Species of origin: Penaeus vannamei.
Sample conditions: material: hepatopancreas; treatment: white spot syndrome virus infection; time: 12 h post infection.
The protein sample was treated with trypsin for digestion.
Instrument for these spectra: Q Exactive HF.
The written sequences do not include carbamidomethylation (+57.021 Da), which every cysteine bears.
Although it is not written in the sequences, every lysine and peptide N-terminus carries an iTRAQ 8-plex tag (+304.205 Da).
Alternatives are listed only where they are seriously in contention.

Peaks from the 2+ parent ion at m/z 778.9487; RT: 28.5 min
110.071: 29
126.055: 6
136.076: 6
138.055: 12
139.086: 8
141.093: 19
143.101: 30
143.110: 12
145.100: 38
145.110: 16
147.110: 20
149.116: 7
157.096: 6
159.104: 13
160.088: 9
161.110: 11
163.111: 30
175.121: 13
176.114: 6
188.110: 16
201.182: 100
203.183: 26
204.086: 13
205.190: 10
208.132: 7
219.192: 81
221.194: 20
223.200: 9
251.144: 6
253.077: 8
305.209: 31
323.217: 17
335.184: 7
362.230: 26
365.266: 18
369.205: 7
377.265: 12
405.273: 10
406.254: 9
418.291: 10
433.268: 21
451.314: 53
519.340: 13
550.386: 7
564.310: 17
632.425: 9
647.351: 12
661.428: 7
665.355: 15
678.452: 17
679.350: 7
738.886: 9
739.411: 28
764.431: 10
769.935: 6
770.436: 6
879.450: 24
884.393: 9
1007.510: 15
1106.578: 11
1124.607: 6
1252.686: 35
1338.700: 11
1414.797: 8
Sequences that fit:
- GAMTVDQVK, probability 0.99
Molecular formula: C53[13C]14H117N17[15N]2O20S; Monoisotopic mass: 1555.8853 Da; Precursor error: -1.6 ppm; Matched intensity: 27%; Bond coverage: 8 of 8; Observed mass: 1555.883 Da; Order not shown by the fragments: none
Peak identities: 305.209 (tag ion), 362.230 (b1), 405.273 (a2), 433.268 (b2), 451.314 (y1), 550.386 (y2), 564.310 (b3), 647.351 (b4-H2O), 661.428 (y3-NH3), 665.355 (b4), 678.452 (y3), 764.431 (b5), 769.935 (p-H2O²⁺), 770.436 (p-NH3²⁺), 879.450 (b6), 1007.510 (b7), 1106.578 (b8), 1124.607 (y7)